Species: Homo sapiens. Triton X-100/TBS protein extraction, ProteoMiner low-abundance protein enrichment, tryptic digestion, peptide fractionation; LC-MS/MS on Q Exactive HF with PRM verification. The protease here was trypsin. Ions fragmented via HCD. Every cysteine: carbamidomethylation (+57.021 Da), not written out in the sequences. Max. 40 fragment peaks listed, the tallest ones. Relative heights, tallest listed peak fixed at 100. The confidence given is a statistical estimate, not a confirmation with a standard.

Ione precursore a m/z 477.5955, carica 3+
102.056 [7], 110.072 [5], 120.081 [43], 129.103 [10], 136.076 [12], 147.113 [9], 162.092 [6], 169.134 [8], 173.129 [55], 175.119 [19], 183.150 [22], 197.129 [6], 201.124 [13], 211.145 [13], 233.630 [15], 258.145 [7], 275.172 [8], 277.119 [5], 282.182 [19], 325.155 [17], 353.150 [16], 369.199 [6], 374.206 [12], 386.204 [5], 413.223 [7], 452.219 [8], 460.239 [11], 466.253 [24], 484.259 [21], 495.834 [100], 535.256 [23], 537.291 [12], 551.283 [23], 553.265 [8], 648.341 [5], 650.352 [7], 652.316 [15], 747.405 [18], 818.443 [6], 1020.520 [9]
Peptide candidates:
#1 SIPLAMAPVFEQK 99%
PTMs: none; Chemical formula: C66H107N15O18S; Intensity explained: 44%; Bonds covered: 8 of 12; Taxon: Homo sapiens; Measured neutral mass: 1429.765 Da; Residues the ladder does not order: S1-I2, P3-L4, A5-M6, F10-E11
Explained peaks: 102.056 immonium E, 120.081 immonium F, 129.103 y1-H2O, 147.113 y1, 173.129 a2, 201.124 b2, 258.145 y2-NH3, 275.172 y2, 282.182 int PLA, 374.206 y6 2+, 386.204 y3-H2O, 413.223 int PLAM, 484.259 int PLAMA, 551.283 y4, 650.352 y5, 747.405 y6, 818.443 y7, 1020.520 y9